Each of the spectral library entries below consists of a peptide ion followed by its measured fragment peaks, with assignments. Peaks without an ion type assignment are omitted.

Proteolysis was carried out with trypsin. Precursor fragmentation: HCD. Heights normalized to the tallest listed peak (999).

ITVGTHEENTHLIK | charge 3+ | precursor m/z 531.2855
	110.070,104 "Imm-H"
	129.102,237 "y1-H2O+"
	173.126,145 "TV-CO internal"
	187.143,518 "y3++"
	197.126,128 "b2-H2O+"
	201.124,151 "TV internal"
	215.138,317 "b2+"
	260.194,212 "y2+"
	560.784,371 "y9++"
	610.290,242 "b11++"
	639.825,486 "y11++"
	689.357,999 "y12++"
	731.374,167 "y13-NH3++"
	739.880,808 "y13++"
	983.524,190 "y8+"
Probability: 99%